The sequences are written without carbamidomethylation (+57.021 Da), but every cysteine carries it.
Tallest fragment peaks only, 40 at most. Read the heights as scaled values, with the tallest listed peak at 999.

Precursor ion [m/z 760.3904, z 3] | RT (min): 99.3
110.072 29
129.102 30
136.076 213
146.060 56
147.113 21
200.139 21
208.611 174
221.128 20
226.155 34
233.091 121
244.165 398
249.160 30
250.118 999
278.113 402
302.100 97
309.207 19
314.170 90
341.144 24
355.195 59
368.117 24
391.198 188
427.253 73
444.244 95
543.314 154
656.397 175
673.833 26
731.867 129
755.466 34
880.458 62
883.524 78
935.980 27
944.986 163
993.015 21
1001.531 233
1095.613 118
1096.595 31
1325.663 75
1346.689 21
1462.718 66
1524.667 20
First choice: NYIEALIHDDPDQVIVAEPK, 99%
Modifications: none
Molecular formula: C102H159N25O34
Error: +0.5 ppm
Share of listed intensity explained: 86%
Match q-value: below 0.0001
Source protein: Peptidase M13 (BSQ49_11725, A0A3Q8CTP1)
Residues the ladder does not order: N1-Y2, A5-I7, P11-D12, A17-E18
Fragment annotation:
- a2, 250.118
- b2, 278.113
- y2, 244.165
- y18²⁺, 1001.531
- imm Y, 136.076
- b3, 391.198
- y6, 656.397
- y17²⁺, 944.986
- y5, 543.314
- y13²⁺, 731.867
- y10, 1095.613
- y4, 444.244
- IEA internal, 314.170
- y8, 883.524
- y12, 1325.663
- IEAL internal, 427.253
- y13, 1462.718
- y16²⁺, 880.458
- y3-H2O, 355.195
- y2-H2O, 226.155
- y7, 755.466
- y1-H2O, 129.102
- imm H, 110.072
- y17-H2O²⁺, 935.980
- PDQ internal, 341.144
- y18-NH3²⁺, 993.015
- y1, 147.113

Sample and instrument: Recorded for this sample: organism: Liquorilactobacillus hordei; strain: TMW 1.1822; material: whole culture cells; treatment: none (single culture); time: 10 hour; medium: water kefir medium. The digest was prepared with trypsin. MS2 spectra: HCD, acquired on Q Exactive HF.